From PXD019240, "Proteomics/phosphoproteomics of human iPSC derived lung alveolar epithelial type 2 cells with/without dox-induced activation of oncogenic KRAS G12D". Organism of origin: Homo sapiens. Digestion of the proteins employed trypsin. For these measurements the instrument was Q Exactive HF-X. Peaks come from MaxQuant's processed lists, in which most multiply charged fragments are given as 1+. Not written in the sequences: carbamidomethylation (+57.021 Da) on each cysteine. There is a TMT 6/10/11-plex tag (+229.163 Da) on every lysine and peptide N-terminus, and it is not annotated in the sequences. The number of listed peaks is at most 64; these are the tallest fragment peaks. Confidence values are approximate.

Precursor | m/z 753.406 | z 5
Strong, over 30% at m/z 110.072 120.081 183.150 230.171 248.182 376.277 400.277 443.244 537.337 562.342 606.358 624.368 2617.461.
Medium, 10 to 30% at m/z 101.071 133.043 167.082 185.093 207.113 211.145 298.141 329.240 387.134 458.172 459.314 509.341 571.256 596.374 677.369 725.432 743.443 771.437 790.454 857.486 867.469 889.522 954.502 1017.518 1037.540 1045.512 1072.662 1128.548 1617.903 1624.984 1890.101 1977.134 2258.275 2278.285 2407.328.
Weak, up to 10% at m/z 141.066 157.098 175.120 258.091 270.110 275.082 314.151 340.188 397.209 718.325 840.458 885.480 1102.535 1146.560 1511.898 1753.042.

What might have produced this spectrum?
VAHSFNCTPIEGMLSHQLKQHVIDGEK
Probability: 0.99

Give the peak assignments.
* 376.28 = y1
* 562.34 = y3
* 677.37 = y4
* 790.45 = y5
* 889.52 = y6
* 1511.90 = y9
* 1624.98 = y10
* 1753.04 = y11
* 1890.10 = y12
* 1977.13 = y13
* 2278.29 = y16
* 2407.33 = y17
* 2617.46 = y19
* 329.24 = b1
* 400.28 = b2
* 537.34 = b3
* 624.37 = b4
* 771.44 = b5
* 885.48 = b6
* 443.24 = b6++
* 1045.51 = b7
* 1146.56 = b8
* 606.36 = b4-H2O
* 867.47 = b6-H2O
* 1128.55 = b8-H2O
* 509.34 = a3
* 596.37 = a4
* 743.44 = a5
* 857.49 = a6
* 1017.52 = a7
* 183.15 = int(PI-CO)
* 211.15 = int(PI)
* 275.08 = int(NC)
* 340.19 = int(PIE)
* 397.21 = int(PIEG)
* 101.07 = Q immonium
* 110.07 = H immonium
* 120.08 = F immonium
* 133.04 = C(cam) immonium
* 230.17 = tag ion

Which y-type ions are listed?
y1, y3, y4, y5, y6, y9, y10, y11, y12, y13, y16, y17 and y19.

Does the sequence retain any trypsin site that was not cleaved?
Yes: after K19 (1 in all).

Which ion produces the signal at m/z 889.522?
For m/z 889.522, the assignment is y6: the last 6 residues (VIDGEK), charge 1+.